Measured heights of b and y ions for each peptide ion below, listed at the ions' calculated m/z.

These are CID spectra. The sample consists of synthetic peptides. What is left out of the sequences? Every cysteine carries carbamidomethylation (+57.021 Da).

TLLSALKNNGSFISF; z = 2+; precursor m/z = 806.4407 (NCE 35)
253.118 = 10.0 = y(2)
328.223 = 8.0 = b(3)
366.202 = 8.0 = y(3)
415.255 = 4.0 = b(4)
486.292 = 12.0 = b(5)
507.256 = 2.0 = y(9)^2+
513.271 = 11.0 = y(4)
550.309 = 8.0 = b(11)^2+
563.798 = 4.0 = y(10)^2+
599.376 = 28.0 = b(6)
600.303 = 14.0 = y(5)
623.843 = 42.0 = b(12)^2+
642.833 = 4.0 = y(12)^2+
657.324 = 15.0 = y(6)
680.385 = 83.0 = b(13)^2+
699.375 = 15.0 = y(13)^2+
723.901 = 100.0 = b(14)^2+
727.471 = 14.0 = b(7)
755.917 = 3.0 = y(14)^2+
771.367 = 8.0 = y(7)
841.514 = 9.0 = b(8)
885.410 = 19.0 = y(8)
955.557 = 20.0 = b(9)
1012.579 = 14.0 = b(10)
1013.505 = 48.0 = y(9)
1099.611 = 27.0 = b(11)
1126.589 = 25.0 = y(10)
1197.626 = 7.0 = y(11)
1246.679 = 49.0 = b(12)
1284.658 = 16.0 = y(12)
1359.763 = 26.0 = b(13)
1397.742 = 2.0 = y(13)

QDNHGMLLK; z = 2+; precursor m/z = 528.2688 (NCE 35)
244.093 = 2.8 = b(2)
260.197 = 13.9 = y(2)
342.132 = 2.8 = b(6)^2+
358.136 = 44.4 = b(3)
373.281 = 69.4 = y(3)
406.726 = 19.4 = y(7)^2+
455.216 = 8.3 = b(8)^2+
464.239 = 8.3 = y(8)^2+
504.321 = 5.6 = y(4)
561.343 = 19.4 = y(5)
683.257 = 27.8 = b(6)
698.402 = 25.0 = y(6)
796.341 = 55.6 = b(7)
812.445 = 16.7 = y(7)
909.425 = 100.0 = b(8)
927.472 = 11.1 = y(8)

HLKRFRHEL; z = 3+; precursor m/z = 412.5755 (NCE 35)
251.150 = 24.3 = b(2)
268.177 = 2.7 = b(4)^2+
398.203 = 21.6 = y(3)
419.762 = 8.1 = b(6)^2+
429.241 = 8.1 = y(6)^2+
488.291 = 21.6 = b(7)^2+
493.288 = 81.1 = y(7)^2+
549.830 = 100.0 = y(8)^2+
552.812 = 18.9 = b(8)^2+
554.305 = 10.8 = y(4)
701.373 = 5.4 = y(5)

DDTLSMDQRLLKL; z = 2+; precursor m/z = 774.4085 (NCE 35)
260.197 = 12.0 = y(2)
332.109 = 13.0 = b(3)
373.281 = 5.0 = y(3)
443.279 = 3.0 = y(7)^2+
445.193 = 7.0 = b(4)
486.365 = 6.0 = y(4)
508.800 = 1.0 = y(8)^2+
531.730 = 7.0 = b(9)^2+
532.225 = 11.0 = b(5)
552.316 = 10.0 = y(9)^2+
588.272 = 7.0 = b(10)^2+
608.858 = 24.0 = y(10)^2+
642.466 = 24.0 = y(5)
644.814 = 24.0 = b(11)^2+
659.382 = 100.0 = y(11)^2+
663.265 = 10.0 = b(6)
708.861 = 38.0 = b(12)^2+
716.895 = 58.0 = y(12)^2+
885.552 = 30.0 = y(7)
906.351 = 3.0 = b(8)
1016.592 = 23.0 = y(8)
1062.452 = 13.0 = b(9)
1103.624 = 39.0 = y(9)
1175.536 = 26.0 = b(10)
1216.708 = 7.0 = y(10)
1288.620 = 99.0 = b(11)
1317.756 = 2.0 = y(11)

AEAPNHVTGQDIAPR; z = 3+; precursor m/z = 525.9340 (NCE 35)
201.087 = 14.0 = b(2)
272.124 = 11.0 = b(3)
286.164 = 1.0 = y(5)^2+
343.209 = 20.0 = y(3)
350.193 = 2.0 = y(6)^2+
360.177 = 2.0 = b(7)^2+
378.704 = 3.0 = y(7)^2+
410.701 = 3.0 = b(8)^2+
429.227 = 3.0 = y(8)^2+
456.293 = 9.0 = y(4)
503.241 = 17.0 = b(10)^2+
560.755 = 16.0 = b(11)^2+
571.320 = 12.0 = y(5)
604.313 = 1.0 = y(11)^2+
617.297 = 16.0 = b(12)^2+
620.279 = 1.0 = b(6)
652.815 = 57.0 = b(13)^2+
688.357 = 100.0 = y(13)^2+
699.378 = 1.0 = y(6)
719.347 = 2.0 = b(7)
752.879 = 2.0 = y(14)^2+
756.400 = 3.0 = y(7)
820.395 = 2.0 = b(8)
857.448 = 2.0 = y(8)
877.416 = 1.0 = b(9)
1005.475 = 1.0 = b(10)

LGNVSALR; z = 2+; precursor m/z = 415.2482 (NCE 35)
358.706 = 3.0 = y(7)^2+
359.240 = 29.0 = y(3)
384.224 = 47.0 = b(4)
446.272 = 100.0 = y(4)
471.256 = 7.0 = b(5)
542.293 = 2.0 = b(6)
545.341 = 31.0 = y(5)
655.377 = 2.0 = b(7)
659.383 = 34.0 = y(6)
716.405 = 23.0 = y(7)

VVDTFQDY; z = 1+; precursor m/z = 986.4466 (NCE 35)
314.171 = 2.0 = b(3)
415.219 = 8.0 = b(4)
425.167 = 16.0 = y(3)
562.287 = 36.0 = b(5)
572.235 = 17.0 = y(4)
673.283 = 16.0 = y(5)
690.346 = 43.0 = b(6)
788.310 = 21.0 = y(6)
805.373 = 100.0 = b(7)
887.378 = 1.0 = y(7)

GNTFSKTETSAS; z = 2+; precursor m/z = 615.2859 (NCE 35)
264.119 = 1.5 = y(3)
273.119 = 4.6 = b(3)
365.167 = 6.2 = y(4)
420.188 = 6.2 = b(4)
494.209 = 4.6 = y(5)
507.220 = 18.5 = b(5)
527.246 = 16.9 = b(10)^2+
529.754 = 12.3 = y(10)^2+
562.765 = 100.0 = b(11)^2+
595.257 = 7.7 = y(6)
635.315 = 6.2 = b(6)
723.352 = 10.8 = y(7)
736.362 = 4.6 = b(7)
810.384 = 29.2 = y(8)
865.405 = 15.4 = b(8)
957.452 = 12.3 = y(9)
966.453 = 16.9 = b(9)
1053.485 = 9.2 = b(10)
1058.500 = 6.2 = y(10)

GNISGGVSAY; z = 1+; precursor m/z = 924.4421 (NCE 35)
340.150 = 3.0 = y(3)
372.188 = 5.0 = b(4)
439.219 = 2.0 = y(4)
486.231 = 2.0 = b(6)
496.240 = 5.0 = y(5)
553.262 = 7.0 = y(6)
585.299 = 28.0 = b(7)
640.294 = 15.0 = y(7)
672.331 = 21.0 = b(8)
743.368 = 100.0 = b(9)
753.378 = 8.0 = y(8)

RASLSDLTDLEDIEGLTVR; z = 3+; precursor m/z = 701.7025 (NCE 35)
244.663 = 2.0 = y(4)^2+
274.187 = 11.0 = y(2)
315.178 = 1.0 = b(3)
337.695 = 1.0 = y(6)^2+
372.206 = 2.0 = b(7)^2+
375.235 = 51.0 = y(3)
394.237 = 2.0 = y(7)^2+
422.730 = 2.0 = b(8)^2+
428.262 = 3.0 = b(4)
451.751 = 1.0 = y(8)^2+
480.243 = 5.0 = b(9)^2+
488.319 = 17.0 = y(4)
515.294 = 4.0 = b(5)
516.272 = 3.0 = y(9)^2+
536.785 = 19.0 = b(10)^2+
545.341 = 76.0 = y(5)
572.814 = 5.0 = y(10)^2+
601.307 = 24.0 = b(11)^2+
630.321 = 8.0 = b(6)
658.820 = 36.0 = b(12)^2+
674.383 = 57.0 = y(6)
680.851 = 8.0 = y(12)^2+
715.362 = 25.0 = b(13)^2+
737.393 = 1.0 = y(13)^2+
743.405 = 8.0 = b(7)
779.883 = 49.0 = b(14)^2+
787.467 = 11.0 = y(7)
808.394 = 27.0 = b(15)^2+
844.452 = 6.0 = b(8)
864.936 = 100.0 = b(16)^2+
894.965 = 1.0 = y(16)^2+
902.494 = 21.0 = y(8)
915.460 = 42.0 = b(17)^2+
938.481 = 3.0 = y(17)^2+
959.479 = 15.0 = b(9)
964.994 = 17.0 = b(18)^2+
974.000 = 1.0 = y(18)^2+
1031.537 = 12.0 = y(9)
1072.563 = 6.0 = b(10)
1201.606 = 8.0 = b(11)
1316.633 = 9.0 = b(12)

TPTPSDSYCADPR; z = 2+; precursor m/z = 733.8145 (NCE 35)
272.172 = 70.0 = y(2)
300.155 = 2.0 = b(3)
584.240 = 3.0 = y(10)^2+
599.267 = 4.0 = b(6)
618.266 = 2.0 = y(5)
634.764 = 9.0 = y(11)^2+
683.291 = 2.0 = y(12)^2+
781.330 = 1.0 = y(6)
849.362 = 1.0 = b(8)
868.362 = 4.0 = y(7)
1070.421 = 2.0 = y(9)
1167.474 = 15.0 = y(10)
1195.457 = 100.0 = b(11)
1268.521 = 2.0 = y(11)

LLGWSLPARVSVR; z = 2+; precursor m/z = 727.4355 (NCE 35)
227.175 = 4.0 = b(2)
274.187 = 4.0 = y(2)
284.197 = 3.0 = b(3)
344.217 = 13.0 = y(6)^2+
361.219 = 7.0 = y(3)
392.743 = 7.0 = y(7)^2+
449.285 = 7.0 = y(8)^2+
460.288 = 10.0 = y(4)
470.276 = 4.0 = b(4)
492.801 = 9.0 = y(9)^2+
497.795 = 2.0 = b(9)^2+
547.329 = 3.0 = b(10)^2+
557.308 = 10.0 = b(5)
585.841 = 7.0 = y(10)^2+
590.846 = 3.0 = b(11)^2+
614.352 = 46.0 = y(11)^2+
616.389 = 5.0 = y(5)
640.380 = 1.0 = b(12)^2+
670.392 = 20.0 = b(6)
670.893 = 25.0 = y(12)^2+
687.426 = 4.0 = y(6)
767.445 = 100.0 = b(7)
784.479 = 19.0 = y(7)
838.482 = 3.0 = b(8)
897.563 = 6.0 = y(8)
984.595 = 11.0 = y(9)
994.583 = 8.0 = b(9)
1093.652 = 5.0 = b(10)
1180.684 = 3.0 = b(11)
1227.696 = 2.0 = y(11)
1279.752 = 39.0 = b(12)